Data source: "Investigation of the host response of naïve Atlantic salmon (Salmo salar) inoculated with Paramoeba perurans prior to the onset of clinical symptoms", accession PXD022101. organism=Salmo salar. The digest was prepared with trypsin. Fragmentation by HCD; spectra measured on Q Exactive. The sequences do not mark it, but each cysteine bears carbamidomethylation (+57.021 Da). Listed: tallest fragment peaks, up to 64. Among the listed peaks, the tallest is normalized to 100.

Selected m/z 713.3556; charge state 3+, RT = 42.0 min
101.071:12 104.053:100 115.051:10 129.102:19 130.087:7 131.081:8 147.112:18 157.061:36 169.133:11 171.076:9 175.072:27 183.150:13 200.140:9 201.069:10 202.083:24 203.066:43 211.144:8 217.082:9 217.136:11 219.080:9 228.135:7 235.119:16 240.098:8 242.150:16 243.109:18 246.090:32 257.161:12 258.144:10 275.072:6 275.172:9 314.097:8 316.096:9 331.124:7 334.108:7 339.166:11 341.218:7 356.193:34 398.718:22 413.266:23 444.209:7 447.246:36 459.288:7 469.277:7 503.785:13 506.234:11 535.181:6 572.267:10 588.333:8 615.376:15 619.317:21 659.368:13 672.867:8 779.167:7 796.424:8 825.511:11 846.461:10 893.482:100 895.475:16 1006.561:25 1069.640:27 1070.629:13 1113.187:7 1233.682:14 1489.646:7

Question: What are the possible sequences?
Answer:
1. SDMNSEIQNILPHAEAIQK - firm, 99%

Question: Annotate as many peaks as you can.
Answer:
893.482,y8+
104.053,imm(M)
203.066,b2+
447.246,y8++
356.193,int IQN
246.090,int MN
175.072,a2+
1006.561,y9+
202.083,int NS
398.718,y7++
619.317,int PHAEAI
129.102,y1-H2O+
147.112,y1+
243.109,int QN
235.119,int PH
242.150,int IQ
1233.682,y11+
183.150,int LP-CO
659.368,y6+
503.785,y9++
101.071,imm(Q)
257.161,y2-H2O+
506.234,int PHAEA
258.144,y2-NH3+
316.096,b3-H2O+
275.172,y2+
217.082,int SE
200.140,int NI-CO
796.424,y7+
588.333,y5+
672.867,y12-NH3++
211.144,int LP
334.108,b3+
130.087,y1-NH3+
331.124,int NSE
341.218,int NIL
469.277,int IQNI
444.209,int NSEI
459.288,y4+
228.135,int NI
535.181,b5+

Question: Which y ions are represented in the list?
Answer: y1, y2, y4, y5, y6, y7, y8, y9 and y11.

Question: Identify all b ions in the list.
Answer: b2, b3 and b5.